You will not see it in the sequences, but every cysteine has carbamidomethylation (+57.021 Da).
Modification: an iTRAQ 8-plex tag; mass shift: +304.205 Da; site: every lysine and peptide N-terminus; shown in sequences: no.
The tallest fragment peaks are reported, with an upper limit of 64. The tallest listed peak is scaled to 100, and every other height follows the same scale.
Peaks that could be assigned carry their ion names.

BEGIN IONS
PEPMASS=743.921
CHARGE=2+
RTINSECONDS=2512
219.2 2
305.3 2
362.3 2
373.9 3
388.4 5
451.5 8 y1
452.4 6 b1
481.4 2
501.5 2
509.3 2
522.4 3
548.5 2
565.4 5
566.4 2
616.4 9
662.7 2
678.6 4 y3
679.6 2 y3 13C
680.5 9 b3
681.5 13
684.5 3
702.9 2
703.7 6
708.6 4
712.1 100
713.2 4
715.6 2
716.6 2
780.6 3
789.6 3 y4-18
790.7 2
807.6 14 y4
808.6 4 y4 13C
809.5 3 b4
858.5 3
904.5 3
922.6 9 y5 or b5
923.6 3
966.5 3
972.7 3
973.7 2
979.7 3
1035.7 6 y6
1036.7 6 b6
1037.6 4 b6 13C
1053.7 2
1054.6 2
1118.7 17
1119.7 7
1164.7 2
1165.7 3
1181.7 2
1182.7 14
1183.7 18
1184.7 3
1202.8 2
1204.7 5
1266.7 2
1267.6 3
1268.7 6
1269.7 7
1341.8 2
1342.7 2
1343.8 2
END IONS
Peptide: M[+15.9949]IDELNK (confidence 0.99)
Formula: C50[13C]14H111N15[15N]2O20S; Intensity explained: 20%; Bond coverage: 4 of 6; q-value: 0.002; Precursor neutral mass: 1485.827 Da; Order taken from the database: I2-D3, L5-N6

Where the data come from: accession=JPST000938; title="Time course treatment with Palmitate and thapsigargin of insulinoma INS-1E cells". Origin (species): Rattus rattus. Sample details: material: INS-1E insulinoma cells; strain: INS-1E. Proteins were subjected to digestion with trypsin. Acquired on LTQ Orbitrap Velos with CID. MS2 resolution: low (0.5 m/z tolerance).